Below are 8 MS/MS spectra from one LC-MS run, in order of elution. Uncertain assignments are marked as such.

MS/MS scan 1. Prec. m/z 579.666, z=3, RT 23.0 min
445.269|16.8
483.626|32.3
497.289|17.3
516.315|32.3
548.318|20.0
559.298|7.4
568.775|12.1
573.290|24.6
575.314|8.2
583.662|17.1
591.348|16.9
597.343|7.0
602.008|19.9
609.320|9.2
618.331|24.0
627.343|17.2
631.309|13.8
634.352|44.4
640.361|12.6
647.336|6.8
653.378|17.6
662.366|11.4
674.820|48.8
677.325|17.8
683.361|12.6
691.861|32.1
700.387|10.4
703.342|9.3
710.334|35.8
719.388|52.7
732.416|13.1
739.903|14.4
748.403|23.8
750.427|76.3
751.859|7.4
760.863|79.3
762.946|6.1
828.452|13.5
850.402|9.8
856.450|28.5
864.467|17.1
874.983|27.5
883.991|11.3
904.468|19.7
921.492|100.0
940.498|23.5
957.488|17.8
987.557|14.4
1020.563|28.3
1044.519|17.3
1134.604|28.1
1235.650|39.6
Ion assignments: 921.492 y9, 750.427 y7, 1235.650 y12, 516.315 y5, 691.861 y13++, 1020.563 y10, 1134.604 y11, 618.331 y12++, 748.403 y14++, 904.468 y9-NH3, 653.378 y6, 864.467 y8, 445.269 y4, 987.557 b9, 739.903 y14-NH3++, 683.361 y13-NH3++, 609.320 y12-H2O++, 559.298 y11-NH3++
Putative peptide: KIIFTNVGNPHALGQK (0.99)
PTMs: none
Molecular formula: C79H129N23O21
Share of listed intensity explained: 42%
Order taken from the database: K1-I2, L13-K16

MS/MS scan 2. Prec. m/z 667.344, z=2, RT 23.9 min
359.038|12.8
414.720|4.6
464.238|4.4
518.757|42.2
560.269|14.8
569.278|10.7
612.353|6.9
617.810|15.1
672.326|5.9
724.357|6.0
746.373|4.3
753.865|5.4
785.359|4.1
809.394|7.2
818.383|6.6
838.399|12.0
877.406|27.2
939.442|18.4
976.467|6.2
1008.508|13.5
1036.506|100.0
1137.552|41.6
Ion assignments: 1036.506 y9, 518.757 y9++, 1137.552 y10, 939.442 y8, 617.810 y11++, 560.269 y10-H2O++, 838.399 y7, 569.278 y10++, 724.357 y6
Putative peptide: VPTPTNS[+27.9949]YTGIR (0.50); VPTPTNSYT[+27.9949]GIR (0.35); none of these (0.15)

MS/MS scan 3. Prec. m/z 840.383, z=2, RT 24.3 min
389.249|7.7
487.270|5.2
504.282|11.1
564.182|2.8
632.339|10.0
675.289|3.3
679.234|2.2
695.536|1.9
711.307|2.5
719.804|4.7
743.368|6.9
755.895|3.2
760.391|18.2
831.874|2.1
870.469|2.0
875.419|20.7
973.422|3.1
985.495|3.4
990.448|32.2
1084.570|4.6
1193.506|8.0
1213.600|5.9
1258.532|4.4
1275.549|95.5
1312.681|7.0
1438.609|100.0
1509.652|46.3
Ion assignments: 1438.609 y12, 1275.549 y11, 1509.652 y13, 990.448 y8, 875.419 y7, 760.391 y6, 504.282 y4, 632.339 y5, 389.249 y3, 743.368 y6-NH3, 719.804 y12++, 1258.532 y11-NH3, 973.422 y8-NH3, 711.307 y12-NH3++, 831.874 parent-NH3++
Putative peptide: GLAYD[-18.0106]TSDDQQDITR (0.55); GLAYDT[-18.0106]SDDQQDITR (0.20); GLAYDTS[-18.0106]DDQQDITR (0.10)

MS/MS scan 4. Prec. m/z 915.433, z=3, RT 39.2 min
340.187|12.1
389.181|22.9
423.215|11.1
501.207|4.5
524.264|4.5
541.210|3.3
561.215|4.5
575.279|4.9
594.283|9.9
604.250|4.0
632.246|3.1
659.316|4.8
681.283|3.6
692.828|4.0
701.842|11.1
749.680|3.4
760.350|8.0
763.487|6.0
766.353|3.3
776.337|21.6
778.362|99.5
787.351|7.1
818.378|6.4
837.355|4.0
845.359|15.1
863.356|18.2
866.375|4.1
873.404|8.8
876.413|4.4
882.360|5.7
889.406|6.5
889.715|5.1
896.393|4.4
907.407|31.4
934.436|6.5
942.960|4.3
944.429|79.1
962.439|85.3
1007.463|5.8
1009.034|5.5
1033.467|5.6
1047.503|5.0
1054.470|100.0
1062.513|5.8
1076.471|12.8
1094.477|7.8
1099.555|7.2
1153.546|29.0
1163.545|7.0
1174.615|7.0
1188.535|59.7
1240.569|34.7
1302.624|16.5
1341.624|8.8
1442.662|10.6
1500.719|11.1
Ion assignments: 1054.470 y9, 778.362 y7, 962.439 b8, 944.429 b8-H2O, 1188.535 b10, 1240.569 y11, 907.407 y8, 1153.546 y10, 776.337 b6, 863.356 b7, 845.359 b7-H2O, 340.187 PEI internal, 701.842 b12++, 1442.662 y13, 594.283 y5, 1341.624 y12, 760.350 y7-H2O, 787.351 b14-NH3++, 889.406 y8-H2O, 561.215 PSNMM internal, 501.207 b4, 692.828 b12-H2O++
Putative peptide: AYHEQFSVPEITTSVFEPSNMMAK isolated at M+1 (0.99)
PTMs: none
Molecular formula: C122H183N29O39S2
Share of listed intensity explained: 75%
Order taken from the database: A1-E4, Q5-F6, P9-E10, P18-S19, N20-K24

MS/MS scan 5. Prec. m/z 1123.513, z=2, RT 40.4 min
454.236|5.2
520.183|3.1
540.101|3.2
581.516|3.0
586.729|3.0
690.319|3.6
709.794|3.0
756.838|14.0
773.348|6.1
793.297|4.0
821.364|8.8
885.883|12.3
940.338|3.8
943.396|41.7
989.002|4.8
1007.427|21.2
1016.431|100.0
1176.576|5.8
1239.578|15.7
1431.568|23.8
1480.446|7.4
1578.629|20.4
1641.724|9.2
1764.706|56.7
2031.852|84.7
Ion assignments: 1016.431 y18++, 2031.852 y18, 1764.706 y15, 1431.568 y12, 1007.427 y18-H2O++, 1578.629 y13, 793.297 y7, 940.338 y8, 520.183 y4
Putative peptide: VIPGLGEFGDRYFGTDEEDQ isolated at M+2 (0.90)
PTMs: none
Molecular formula: C99H142N24O36
Share of listed intensity explained: 68%
Order taken from the database: V1-I2, P3-L5, G6-E7, G9-Y12, G14-D16, E17-Q20

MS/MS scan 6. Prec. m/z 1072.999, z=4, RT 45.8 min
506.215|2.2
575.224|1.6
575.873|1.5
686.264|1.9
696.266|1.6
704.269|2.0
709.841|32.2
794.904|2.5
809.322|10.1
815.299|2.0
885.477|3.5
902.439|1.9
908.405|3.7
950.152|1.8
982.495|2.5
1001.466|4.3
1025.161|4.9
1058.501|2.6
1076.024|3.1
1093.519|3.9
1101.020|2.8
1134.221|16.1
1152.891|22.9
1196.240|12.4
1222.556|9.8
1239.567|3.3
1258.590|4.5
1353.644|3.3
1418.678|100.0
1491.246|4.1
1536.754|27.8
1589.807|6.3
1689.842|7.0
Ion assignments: 1418.678 y12, 709.841 y12++, 1536.754 y27++, 1152.891 y31+++, 809.322 y7, 1222.556 y10, 1689.842 y15, 1093.519 y9, 908.405 y8, 794.904 y14++, 506.215 y4, 704.269 b7, 815.299 b8-H2O, 686.264 b7-H2O, 575.224 b6
Putative peptide: AESETGEEGPMVTESDIQHIVSSWTGIPVEK[+57.0215]VSTDESDR (0.35); none of these (0.65)

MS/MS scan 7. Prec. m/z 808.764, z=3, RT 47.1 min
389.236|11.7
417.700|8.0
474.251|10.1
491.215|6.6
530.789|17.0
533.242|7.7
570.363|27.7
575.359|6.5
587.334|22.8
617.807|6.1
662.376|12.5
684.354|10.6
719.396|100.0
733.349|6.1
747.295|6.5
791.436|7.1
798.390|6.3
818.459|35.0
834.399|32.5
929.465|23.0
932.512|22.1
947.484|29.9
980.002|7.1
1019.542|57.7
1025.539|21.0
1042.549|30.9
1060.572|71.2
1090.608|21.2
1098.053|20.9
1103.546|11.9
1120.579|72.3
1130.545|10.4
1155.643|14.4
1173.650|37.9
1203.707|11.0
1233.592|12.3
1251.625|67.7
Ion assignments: 719.396 y7, 1120.579 y11, 1060.572 b9, 1251.625 y12, 1019.542 y10, 1173.650 b10, 818.459 y8, 834.399 b7, 1042.549 b9-H2O, 947.484 b8, 929.465 b8-H2O, 587.334 b10++, 932.512 y9, 530.789 b9++, 1155.643 b10-H2O, 662.376 y6, 1233.592 y12-H2O, 1103.546 y11-NH3, 389.236 y3, 474.251 b8++, 417.700 b7++, 491.215 b4, 733.349 b6, 617.807 y12-NH3++
Putative peptide: T[+27.9949]VDFKNTLLIMTSNVGSSVIEK (0.40); [+27.9949]-TVDFKNTLLIMTSNVGSSVIEK (0.35); none of these (0.25)

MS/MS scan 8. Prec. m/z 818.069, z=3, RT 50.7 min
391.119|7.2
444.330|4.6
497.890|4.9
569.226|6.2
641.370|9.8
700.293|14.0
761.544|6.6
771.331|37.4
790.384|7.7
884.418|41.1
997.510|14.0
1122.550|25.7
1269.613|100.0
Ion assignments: 1269.613 b12, 884.418 y7, 771.331 y6, 1122.550 b11, 997.510 y8, 700.293 y5, 641.370 b6
Putative peptide: IPVPFSPPDGDFWLLAGDW[+31.9898]YK (0.35); none of these (0.65)

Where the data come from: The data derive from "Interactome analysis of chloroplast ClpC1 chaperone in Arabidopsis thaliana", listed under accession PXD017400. Taxonomy: Arabidopsis thaliana. Strep-Tactin XT affinity purification, SDS-PAGE, 6 gel slices per lane, in-gel trypsin digestion, nanoLC C18 100 min gradient, Q Exactive data-dependent MS/MS. Recorded for this sample: material: rosette leaf, StrepTactin affinity eluate. The digest was prepared with trypsin. The mass spectrometer used for acquisition was Q Exactive.